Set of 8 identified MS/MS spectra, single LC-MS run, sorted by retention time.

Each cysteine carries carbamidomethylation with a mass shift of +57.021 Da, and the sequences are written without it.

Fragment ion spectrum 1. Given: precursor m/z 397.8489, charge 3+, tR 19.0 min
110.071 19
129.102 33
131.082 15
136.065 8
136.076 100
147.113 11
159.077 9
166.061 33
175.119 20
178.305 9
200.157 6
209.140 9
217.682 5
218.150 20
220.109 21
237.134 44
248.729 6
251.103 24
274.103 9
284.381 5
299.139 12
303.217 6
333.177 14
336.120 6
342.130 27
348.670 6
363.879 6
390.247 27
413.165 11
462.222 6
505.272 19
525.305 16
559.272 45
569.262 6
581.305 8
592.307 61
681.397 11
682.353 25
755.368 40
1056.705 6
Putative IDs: {"TGDYYSDSKR": 0.99}
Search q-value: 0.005
Precursor neutral mass: 1190.525 Da
Order not shown by the fragments: T1-G2
Marked peaks: 175.119 is y1, 303.217 is y2, 390.247 is y3, 505.272 is y4, 592.307 is y5, 755.368 is y6, 159.077 is b2, 274.103 is b3, 131.082 is a2, 336.120 is GDY internal, 136.076 is imm Y

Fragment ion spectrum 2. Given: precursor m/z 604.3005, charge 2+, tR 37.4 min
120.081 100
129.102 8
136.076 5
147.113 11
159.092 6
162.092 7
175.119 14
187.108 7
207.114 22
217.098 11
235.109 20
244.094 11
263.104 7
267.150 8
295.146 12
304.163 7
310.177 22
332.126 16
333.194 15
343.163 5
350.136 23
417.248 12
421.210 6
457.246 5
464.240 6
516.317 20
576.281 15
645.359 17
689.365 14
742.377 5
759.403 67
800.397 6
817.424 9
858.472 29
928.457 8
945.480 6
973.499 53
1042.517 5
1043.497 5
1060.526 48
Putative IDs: {"FSDVNEVIER": 0.90}
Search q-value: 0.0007
Precursor neutral mass: 1206.586 Da
Order not shown by the fragments: none
Marked peaks: 175.119 is y1, 304.163 is y2, 417.248 is y3, 516.317 is y4, 645.359 is y5, 759.403 is y6, 858.472 is y7, 973.499 is y8, 1060.526 is y9, 235.109 is b2, 350.136 is b3, 742.377 is y6-NH3, 1042.517 is y9-H2O, 1043.497 is y9-NH3, 217.098 is b2-H2O, 332.126 is b3-H2O, 207.114 is a2, 244.094 is NE internal, 343.163 is VNE internal, 120.081 is imm F

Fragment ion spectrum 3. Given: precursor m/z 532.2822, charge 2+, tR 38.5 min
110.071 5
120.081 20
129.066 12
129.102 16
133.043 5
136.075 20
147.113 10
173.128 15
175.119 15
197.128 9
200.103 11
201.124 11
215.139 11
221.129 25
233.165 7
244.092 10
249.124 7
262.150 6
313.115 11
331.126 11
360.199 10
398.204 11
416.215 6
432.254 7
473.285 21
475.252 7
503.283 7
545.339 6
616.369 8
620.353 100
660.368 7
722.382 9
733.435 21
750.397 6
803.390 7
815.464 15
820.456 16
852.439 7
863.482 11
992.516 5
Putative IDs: {"AGDSIFINAR": 0.99}
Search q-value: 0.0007
Precursor neutral mass: 1062.550 Da
Order not shown by the fragments: N8-A9
Marked peaks: 175.119 is y1, 360.199 is y3, 473.285 is y4, 620.353 is y5, 733.435 is y6, 992.516 is y9, 129.066 is b2, 244.092 is b3, 331.126 is b4, 313.115 is b4-H2O, 173.128 is SI-CO internal, 201.124 is SI internal, 120.081 is imm F

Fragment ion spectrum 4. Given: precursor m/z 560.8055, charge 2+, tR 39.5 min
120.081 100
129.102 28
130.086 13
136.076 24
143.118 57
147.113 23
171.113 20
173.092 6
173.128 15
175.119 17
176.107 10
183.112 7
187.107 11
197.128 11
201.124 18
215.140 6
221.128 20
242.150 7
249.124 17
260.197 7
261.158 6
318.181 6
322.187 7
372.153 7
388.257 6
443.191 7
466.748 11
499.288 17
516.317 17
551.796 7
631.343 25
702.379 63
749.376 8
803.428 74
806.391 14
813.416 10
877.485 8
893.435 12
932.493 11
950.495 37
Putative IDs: {"GLFTADQQLK": 0.99}
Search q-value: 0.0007
Precursor neutral mass: 1119.596 Da
Order not shown by the fragments: G1-L2
Marked peaks: 147.113 is y1, 260.197 is y2, 388.257 is y3, 516.317 is y4, 631.343 is y5, 702.379 is y6, 803.428 is y7, 950.495 is y8, 171.113 is b2, 318.181 is b3, 129.102 is y1-H2O, 130.086 is y1-NH3, 499.288 is y4-NH3, 932.493 is y8-H2O, 466.748 is y8-H2O++, 143.118 is a2, 551.796 is parent-H2O++, 173.092 is TA internal, 221.128 is FT-CO internal, 242.150 is QL internal, 249.124 is FT internal, 372.153 is DQQ internal, 443.191 is ADQQ internal, 120.081 is imm F

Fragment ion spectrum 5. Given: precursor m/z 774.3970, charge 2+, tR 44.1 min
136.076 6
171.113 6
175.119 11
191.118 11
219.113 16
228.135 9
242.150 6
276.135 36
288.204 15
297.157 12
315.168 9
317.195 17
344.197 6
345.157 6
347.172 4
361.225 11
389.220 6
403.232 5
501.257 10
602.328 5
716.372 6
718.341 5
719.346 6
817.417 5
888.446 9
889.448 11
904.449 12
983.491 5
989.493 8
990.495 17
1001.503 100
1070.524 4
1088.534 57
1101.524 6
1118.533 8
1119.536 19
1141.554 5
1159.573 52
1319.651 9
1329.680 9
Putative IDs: {"AFGLSSPATNGLDAAR": 0.99}
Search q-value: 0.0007
Precursor neutral mass: 1546.779 Da
Order not shown by the fragments: A1-F2, S5-A8, G11-D13
Marked peaks: 175.119 is y1, 317.195 is y3, 602.328 is y6, 716.372 is y7, 817.417 is y8, 1159.573 is y12, 1329.680 is y14, 219.113 is b2, 276.135 is b3, 389.220 is b4, 1141.554 is y12-H2O, 191.118 is a2, 361.225 is a4

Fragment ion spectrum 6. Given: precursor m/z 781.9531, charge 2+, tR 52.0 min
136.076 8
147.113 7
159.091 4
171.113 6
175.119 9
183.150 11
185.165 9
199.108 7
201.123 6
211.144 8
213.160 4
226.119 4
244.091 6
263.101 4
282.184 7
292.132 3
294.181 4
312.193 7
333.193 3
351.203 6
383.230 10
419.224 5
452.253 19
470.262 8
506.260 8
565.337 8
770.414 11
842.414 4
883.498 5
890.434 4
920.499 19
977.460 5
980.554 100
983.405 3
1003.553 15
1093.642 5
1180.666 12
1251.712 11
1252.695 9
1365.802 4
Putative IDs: {"TPIASIPLPGNEVVR": 0.99}
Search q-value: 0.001
Precursor neutral mass: 1561.892 Da
Order not shown by the fragments: T1-P2, P9-V14
Marked peaks: 175.119 is y1, 770.414 is y7, 883.498 is y8, 980.554 is y9, 1093.642 is y10, 1180.666 is y11, 1251.712 is y12, 199.108 is b2, 312.193 is b3, 383.230 is b4, 470.262 is b5, 294.181 is b3-H2O, 452.253 is b5-H2O, 565.337 is b6-H2O, 171.113 is a2, 183.150 is PI-CO internal, 201.123 is SI internal, 211.144 is PI internal, 244.091 is NE internal, 282.184 is PIA internal

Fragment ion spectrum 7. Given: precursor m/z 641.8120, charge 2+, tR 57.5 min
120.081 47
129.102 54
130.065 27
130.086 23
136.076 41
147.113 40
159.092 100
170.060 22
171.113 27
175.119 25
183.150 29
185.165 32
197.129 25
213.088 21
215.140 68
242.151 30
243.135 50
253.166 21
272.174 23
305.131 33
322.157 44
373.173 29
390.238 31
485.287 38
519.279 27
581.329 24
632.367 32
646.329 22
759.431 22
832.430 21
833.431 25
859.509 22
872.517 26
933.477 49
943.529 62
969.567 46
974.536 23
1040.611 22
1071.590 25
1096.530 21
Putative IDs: {"WYDWLETAAK": 0.99}
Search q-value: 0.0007
Precursor neutral mass: 1281.609 Da
Order not shown by the fragments: D3-W4, T7-A9
Marked peaks: 147.113 is y1, 390.238 is y4, 519.279 is y5, 632.367 is y6, 933.477 is y8, 1096.530 is y9, 129.102 is y1-H2O, 130.086 is y1-NH3, 322.157 is a2, 373.173 is ETAA internal, 136.076 is imm Y, 159.092 is imm W
Probably mixed in: ELAPLQELIEK [z=2] - 243.135 is b2, 759.431 is y6, 872.517 is y7, 969.567 is y8, 1040.611 is y9

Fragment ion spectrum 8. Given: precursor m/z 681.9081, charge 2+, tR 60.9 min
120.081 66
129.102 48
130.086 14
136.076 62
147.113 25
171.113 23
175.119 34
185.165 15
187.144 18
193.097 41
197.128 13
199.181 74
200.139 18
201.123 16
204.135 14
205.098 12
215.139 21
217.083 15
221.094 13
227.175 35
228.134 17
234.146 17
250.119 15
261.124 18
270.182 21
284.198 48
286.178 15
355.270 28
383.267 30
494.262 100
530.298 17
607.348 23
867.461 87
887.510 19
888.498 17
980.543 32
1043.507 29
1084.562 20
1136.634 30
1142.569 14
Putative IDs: {"IIGVIPYLPYSK": 0.99}
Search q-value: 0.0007
Precursor neutral mass: 1361.802 Da
Order not shown by the fragments: P6-Y7, P9-Y10
Marked peaks: 147.113 is y1, 234.146 is y2, 494.262 is y4, 607.348 is y5, 867.461 is y7, 980.543 is y8, 1136.634 is y10, 227.175 is b2, 284.198 is b3, 383.267 is b4, 129.102 is y1-H2O, 130.086 is y1-NH3, 199.181 is a2, 355.270 is a4, 171.113 is IG internal, 261.124 is PY internal, 270.182 is IGV internal, 136.076 is imm Y

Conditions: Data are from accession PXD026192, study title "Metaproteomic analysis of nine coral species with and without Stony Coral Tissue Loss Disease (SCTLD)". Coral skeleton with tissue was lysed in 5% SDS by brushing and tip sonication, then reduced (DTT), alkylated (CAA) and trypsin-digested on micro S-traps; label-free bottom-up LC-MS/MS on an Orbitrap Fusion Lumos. Protease: trypsin. The spectra were recorded on Orbitrap Fusion Lumos.